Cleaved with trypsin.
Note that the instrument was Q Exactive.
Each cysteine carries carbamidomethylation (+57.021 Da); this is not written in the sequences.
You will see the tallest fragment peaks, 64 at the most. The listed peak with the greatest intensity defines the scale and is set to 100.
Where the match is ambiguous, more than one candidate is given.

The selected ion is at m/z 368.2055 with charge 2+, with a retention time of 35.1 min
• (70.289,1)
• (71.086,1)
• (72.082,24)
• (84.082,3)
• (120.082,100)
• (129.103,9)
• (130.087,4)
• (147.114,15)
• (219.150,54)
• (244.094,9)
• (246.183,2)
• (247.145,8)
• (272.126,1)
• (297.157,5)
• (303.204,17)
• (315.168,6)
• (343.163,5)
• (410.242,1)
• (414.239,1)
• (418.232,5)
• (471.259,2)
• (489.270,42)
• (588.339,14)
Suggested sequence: FVADGVK 0.99
PTMs: none | Chemical formula: C34H54N8O10 | Theoretical neutral mass: 734.3963 Da | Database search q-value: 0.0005 | Measured neutral mass: 734.396 Da
Interpreted peaks:
72.082,imm V
84.082,imm K-NH3
120.082,imm F
129.103,y1-H2O
130.087,y1-NH3
147.114,y1
219.150,a2
244.094,internal ADG
246.183,y2
247.145,b2
272.126,internal DGV
303.204,y3
343.163,internal VADG
418.232,y4
471.259,y5-H2O
489.270,y5
588.339,y6